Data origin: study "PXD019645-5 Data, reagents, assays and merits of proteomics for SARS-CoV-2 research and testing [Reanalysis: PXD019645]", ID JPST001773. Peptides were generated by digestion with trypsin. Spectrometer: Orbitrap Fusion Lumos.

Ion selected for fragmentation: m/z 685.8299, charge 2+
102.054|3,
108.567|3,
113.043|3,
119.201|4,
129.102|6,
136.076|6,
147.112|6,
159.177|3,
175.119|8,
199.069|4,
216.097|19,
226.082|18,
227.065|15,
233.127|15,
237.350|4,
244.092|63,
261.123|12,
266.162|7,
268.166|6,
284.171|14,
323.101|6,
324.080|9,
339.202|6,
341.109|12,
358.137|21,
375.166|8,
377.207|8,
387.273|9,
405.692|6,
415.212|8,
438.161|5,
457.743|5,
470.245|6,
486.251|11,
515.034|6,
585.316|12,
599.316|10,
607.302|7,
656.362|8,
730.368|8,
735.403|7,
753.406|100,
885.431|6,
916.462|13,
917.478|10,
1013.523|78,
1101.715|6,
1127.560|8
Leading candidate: NENPYPAVAMHK
Certainty: 99%
Mods: none
Formula: C60H91N17O18S
Monoisotopic mass: 1369.6449 Da
Error: +0.3 ppm
Matched intensity: 82%
Bonds covered: 9 of 11
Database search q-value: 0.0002
Observed mass: 1369.645 Da
Order not shown by the fragments: N1-E2, P6-A7
Peak identities: 102.05 Imm-E; 129.10 y1-H2O; 136.08 Imm-Y; 147.11 y1; 216.10 a2; 226.08 b2-H2O; 227.07 b2-NH3; 233.13 int(PY-CO); 244.09 b2; 261.12 int(PY); 266.16 y2-H2O; 268.17 int(PAV); 284.17 y2; 339.20 int(PAVA); 341.11 b3-NH3; 358.14 b3; 375.17 int(NPY); 377.21 y7++; 415.21 y3; 438.16 b4-NH3; 470.25 int(PAVAM); 486.25 y4; 585.32 y5; 599.32 int(PYPAVA); 607.30 int(PAVAMH); 753.41 y7; 916.46 y8; 1013.52 y9; 1127.56 y10